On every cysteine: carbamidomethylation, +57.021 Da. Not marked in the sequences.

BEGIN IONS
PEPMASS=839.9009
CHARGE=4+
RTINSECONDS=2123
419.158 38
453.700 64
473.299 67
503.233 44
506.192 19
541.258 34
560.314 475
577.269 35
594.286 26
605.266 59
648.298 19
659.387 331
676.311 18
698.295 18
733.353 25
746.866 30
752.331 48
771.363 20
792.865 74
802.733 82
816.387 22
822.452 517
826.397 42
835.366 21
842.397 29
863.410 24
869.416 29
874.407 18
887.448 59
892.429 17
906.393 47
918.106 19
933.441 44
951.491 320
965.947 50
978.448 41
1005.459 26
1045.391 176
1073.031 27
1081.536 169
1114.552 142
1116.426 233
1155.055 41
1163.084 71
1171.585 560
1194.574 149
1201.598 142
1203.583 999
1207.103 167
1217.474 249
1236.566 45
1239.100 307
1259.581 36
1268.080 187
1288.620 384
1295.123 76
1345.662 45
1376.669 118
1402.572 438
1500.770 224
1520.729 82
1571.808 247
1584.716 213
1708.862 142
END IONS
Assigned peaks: b4 419.158, b5 506.192, y5 560.314, a6 577.269, b6 605.266, y6 659.387, b7 752.331, y22³⁺ 802.733, b8-CH4SO 816.387, y7 822.452, y23³⁺ 826.397, y25³⁺ 918.106, y8 951.491, b19²⁺ 978.448, y20-NH3²⁺ 1073.031, y20²⁺ 1081.536, y9 1114.552, y21²⁺ 1155.055, y22-CH4SO²⁺ 1171.585, y22-H2O²⁺ 1194.574, y10 1201.598, y22²⁺ 1203.583, y23-CH4SO²⁺ 1207.103, y23²⁺ 1239.100, b24²⁺ 1268.080, y11 1288.620, y25²⁺ 1376.669, y13 1500.770, y14 1571.808, b16-CH4SO 1584.716, y15 1708.862
Putative peptide: GM(ox)VDSVFQAPM(ox)GTGTHHAVLSSYEYVSQGLR (0.99)
Modifications: oxidation on M2 and oxidation on M11; Elemental formula: C145H222N40O48S2; Calculated mass: 3355.5602 Da; Precursor error: +4.3 ppm; Explained intensity: 74%; Neutral mass: 3355.574 Da

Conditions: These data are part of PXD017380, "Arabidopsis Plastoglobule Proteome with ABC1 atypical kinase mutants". The material is from Arabidopsis thaliana. The sample: strain: Col-0; time: 2.5 weeks growth; medium: soil, 16 hour photoperiod. The protease used was trypsin. Instrument of acquisition: Q Exactive.